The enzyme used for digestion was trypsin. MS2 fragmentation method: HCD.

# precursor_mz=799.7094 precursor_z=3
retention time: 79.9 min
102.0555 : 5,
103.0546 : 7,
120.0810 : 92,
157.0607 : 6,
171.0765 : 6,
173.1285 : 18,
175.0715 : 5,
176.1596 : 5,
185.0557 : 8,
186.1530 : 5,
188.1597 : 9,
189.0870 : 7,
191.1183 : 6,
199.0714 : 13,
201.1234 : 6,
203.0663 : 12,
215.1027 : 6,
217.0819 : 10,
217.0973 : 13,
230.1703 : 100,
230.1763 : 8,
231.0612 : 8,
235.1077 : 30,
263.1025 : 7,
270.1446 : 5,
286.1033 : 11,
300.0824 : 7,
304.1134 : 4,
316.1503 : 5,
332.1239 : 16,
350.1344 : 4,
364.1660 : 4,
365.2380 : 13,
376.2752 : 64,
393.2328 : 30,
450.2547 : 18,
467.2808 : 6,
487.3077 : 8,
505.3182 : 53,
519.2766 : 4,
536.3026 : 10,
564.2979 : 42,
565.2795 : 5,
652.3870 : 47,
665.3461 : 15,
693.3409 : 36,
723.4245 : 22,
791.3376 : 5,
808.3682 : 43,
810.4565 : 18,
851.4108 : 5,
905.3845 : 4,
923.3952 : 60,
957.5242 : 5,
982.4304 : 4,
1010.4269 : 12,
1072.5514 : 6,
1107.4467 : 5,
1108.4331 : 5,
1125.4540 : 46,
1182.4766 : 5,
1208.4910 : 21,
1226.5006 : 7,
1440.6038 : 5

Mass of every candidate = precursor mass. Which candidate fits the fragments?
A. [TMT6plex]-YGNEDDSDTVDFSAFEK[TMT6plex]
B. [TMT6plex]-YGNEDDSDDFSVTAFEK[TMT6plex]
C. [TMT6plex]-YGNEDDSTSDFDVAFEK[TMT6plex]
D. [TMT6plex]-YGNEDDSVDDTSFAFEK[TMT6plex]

A, that is, [TMT6plex]-YGNEDDSDTVDFSAFEK[TMT6plex]. Matching the b and y ions to the spectrum gives 17 for A, 12 for B, 11 for C and 13 for D.

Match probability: 0.99
Interpreted peaks: [(102.0555, "Imm-E"), (120.0810, "Imm-F"), (173.1285, "internal TV-CO"), (175.0715, "internal DS-CO"), (185.0557, "internal DS-H2O"), (189.0870, "internal DT-CO"), (199.0714, "internal DT-H2O"), (201.1234, "internal TV"), (203.0663, "internal DS"), (215.1027, "internal VD"), (217.0819, "internal DT"), (217.0973, "internal FS-H2O"), (230.1703, "whole tag"), (231.0612, "internal DD"), (235.1077, "internal FS"), (263.1025, "internal DF"), (286.1033, "internal SDT-H2O"), (304.1134, "internal SDT"), (316.1503, "internal DTV"), (332.1239, "internal DFS-H2O"), (350.1344, "internal DFS"), (365.2380, "a1"), (376.2752, "y1"), (393.2328, "b1"), (450.2547, "b2"), (487.3077, "y2-H2O"), (505.3182, "y2"), (536.3026, "a3"), (564.2979, "b3"), (652.3870, "y3"), (665.3461, "a4"), (693.3409, "b4"), (723.4245, "y4"), (791.3376, "b5-NH3"), (808.3682, "b5"), (810.4565, "y5"), (905.3845, "b6-H2O"), (923.3952, "b6"), (957.5242, "y6"), (982.4304, "a7"), (1010.4269, "b7"), (1072.5514, "y7"), (1107.4467, "b8-H2O"), (1108.4331, "b8-NH3"), (1125.4540, "b8"), (1208.4910, "b9-H2O"), (1226.5006, "b9"), (1440.6038, "b11")]